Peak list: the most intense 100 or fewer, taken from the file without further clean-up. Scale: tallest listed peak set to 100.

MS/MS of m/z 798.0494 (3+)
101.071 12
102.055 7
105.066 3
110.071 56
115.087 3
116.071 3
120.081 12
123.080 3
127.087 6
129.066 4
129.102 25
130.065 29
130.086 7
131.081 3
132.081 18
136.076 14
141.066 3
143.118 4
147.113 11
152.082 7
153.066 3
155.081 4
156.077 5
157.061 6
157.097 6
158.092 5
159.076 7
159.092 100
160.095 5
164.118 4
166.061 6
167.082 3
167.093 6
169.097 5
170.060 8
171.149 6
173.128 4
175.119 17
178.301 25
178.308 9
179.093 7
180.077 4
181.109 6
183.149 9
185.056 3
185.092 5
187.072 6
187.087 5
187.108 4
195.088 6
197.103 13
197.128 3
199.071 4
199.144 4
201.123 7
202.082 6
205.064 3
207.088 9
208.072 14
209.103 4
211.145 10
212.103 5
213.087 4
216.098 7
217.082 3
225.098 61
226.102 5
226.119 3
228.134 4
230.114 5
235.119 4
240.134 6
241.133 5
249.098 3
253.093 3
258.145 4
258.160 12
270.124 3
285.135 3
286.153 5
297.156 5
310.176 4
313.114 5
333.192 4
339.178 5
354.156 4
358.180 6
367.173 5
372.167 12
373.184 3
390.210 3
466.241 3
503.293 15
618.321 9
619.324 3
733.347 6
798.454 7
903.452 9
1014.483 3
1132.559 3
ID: GVVPLM[Oxidation]GSEGESTTQGLDDLSQR
Confidence: 90%
PTMs: oxidation on M6
Elemental formula: C97H162N28O40S
Precursor error: +1.7 ppm
Backbone bonds with an ion: 8 of 22
Order not fixed by the main ion series: G1-V2, V3-T13, T14-Q15, G16-L17, S21-Q22
Fragment assignments:
* 129.10 = a2
* 175.12 = y1
* 503.29 = y4
* 101.07 = immonium Q
* 618.32 = y5
* 903.45 = y8
* 102.06 = immonium E
* 157.10 = b2
* 733.35 = y6
* 286.15 = y2-NH3
* 158.09 = y1-NH3
* 390.21 = y3
* 1014.48 = y9-NH3
* 1132.56 = y10
* 373.18 = y3-NH3
* 619.32 = y5 M+1

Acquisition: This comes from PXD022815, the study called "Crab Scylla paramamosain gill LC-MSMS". Origin (species): Scylla paramamosain. Label-free proteomics of mud crab gills to study responses to low (5 ppt) and high (33 ppt) salinity compared with 25 ppt control, after 6 hours and 10 days of exposure. Three individuals per group were sampled. Digestion: trypsin. MS instrument: Orbitrap Fusion Lumos | fragmentation: HCD.